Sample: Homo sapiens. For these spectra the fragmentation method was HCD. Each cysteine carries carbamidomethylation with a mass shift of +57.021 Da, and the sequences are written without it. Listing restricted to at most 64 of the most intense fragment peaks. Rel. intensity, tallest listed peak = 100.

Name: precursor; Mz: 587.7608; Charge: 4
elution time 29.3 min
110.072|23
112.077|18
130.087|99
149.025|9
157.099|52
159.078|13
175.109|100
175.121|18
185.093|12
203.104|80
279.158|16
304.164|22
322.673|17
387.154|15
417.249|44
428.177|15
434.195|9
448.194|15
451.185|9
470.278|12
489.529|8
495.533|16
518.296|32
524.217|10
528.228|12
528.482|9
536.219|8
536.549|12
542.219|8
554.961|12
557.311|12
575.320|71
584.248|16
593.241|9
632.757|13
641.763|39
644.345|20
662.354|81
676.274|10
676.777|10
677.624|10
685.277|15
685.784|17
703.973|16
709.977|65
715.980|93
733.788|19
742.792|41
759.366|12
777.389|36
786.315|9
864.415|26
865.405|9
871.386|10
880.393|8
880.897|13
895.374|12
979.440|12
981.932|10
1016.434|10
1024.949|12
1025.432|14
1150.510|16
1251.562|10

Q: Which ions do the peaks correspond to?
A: 110.072 -> imm H, 159.078 -> internal TG, 175.109 -> a2+, 175.121 -> y1+, 185.093 -> b2-H2O+, 203.104 -> b2+, 279.158 -> y5-H2O++, 304.164 -> y2+, 322.673 -> y6-H2O++, 387.154 -> internal PSSN[Deamidated], 417.249 -> y3+, 518.296 -> y4+, 524.217 -> internal PSSN[Deamidated]H, 557.311 -> y5-H2O+, 575.320 -> y5+, 644.345 -> y6-H2O+, 662.354 -> y6+, 676.777 -> b13-NH3++, 715.980 -> y20+++, 759.366 -> y7-H2O+, 777.389 -> y7+, 864.415 -> y8+, 871.386 -> y16-H2O++, 880.393 -> y16++, 880.897 -> y16++ isotope, 979.440 -> y9+, 1016.434 -> y19-NH3++, 1024.949 -> y19++, 1150.510 -> y11+, 1251.562 -> y12+

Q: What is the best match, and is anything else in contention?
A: TTPSSN[Deamidated]HSFHTGNDSDSGTLER [0.95]

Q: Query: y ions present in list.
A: y1, y2, y3, y4, y5, y6, y7, y8, y9, y11, y12, y16, y19 and y20.